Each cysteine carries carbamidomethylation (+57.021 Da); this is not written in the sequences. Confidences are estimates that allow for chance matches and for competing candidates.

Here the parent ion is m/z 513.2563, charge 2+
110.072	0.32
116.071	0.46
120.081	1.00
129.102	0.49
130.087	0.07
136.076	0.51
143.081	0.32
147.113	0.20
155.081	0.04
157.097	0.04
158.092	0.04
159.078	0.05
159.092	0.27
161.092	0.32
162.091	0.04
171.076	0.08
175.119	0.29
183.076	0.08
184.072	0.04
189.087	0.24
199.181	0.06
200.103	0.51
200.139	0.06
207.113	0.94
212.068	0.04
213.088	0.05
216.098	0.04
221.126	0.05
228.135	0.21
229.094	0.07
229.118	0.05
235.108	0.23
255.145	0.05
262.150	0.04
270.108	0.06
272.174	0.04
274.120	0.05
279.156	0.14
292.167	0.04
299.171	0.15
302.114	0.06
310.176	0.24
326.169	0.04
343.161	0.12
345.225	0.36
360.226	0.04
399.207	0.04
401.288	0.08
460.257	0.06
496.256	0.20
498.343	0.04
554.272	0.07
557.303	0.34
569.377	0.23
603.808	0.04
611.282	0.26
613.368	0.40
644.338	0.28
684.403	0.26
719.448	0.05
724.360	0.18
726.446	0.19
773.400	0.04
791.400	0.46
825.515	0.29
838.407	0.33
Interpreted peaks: {"y1 +R": 175.119, "y3 +LG": 345.225, "y5 +PD": 557.303, "y5^2": 279.156, "y6 +S": 644.338, "y7 +F": 791.400, "b2 +SF": 235.108, "y1-17": 158.092, "y7-18": 773.400, "a2": 207.113, "int. PDL": 326.169, "Imm-F": 120.081}
Best match: SFFSPDLGR
ID confidence: 99%
Modifications: none
Molecular formula: C47H68N12O14
Explained intensity: 33%
Cleavages seen: 5 of 8
From protein: Uncharacterized protein (SHCRBa_119_B13_F_130, A0A059Q0M7)
Position in protein: 67-75
Neutral mass: 1024.498 Da
Residues the ladder does not order: S1-F2, P5-D6, L7-G8

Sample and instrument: The digesting enzyme was trypsin. MS instrument: Q Exactive.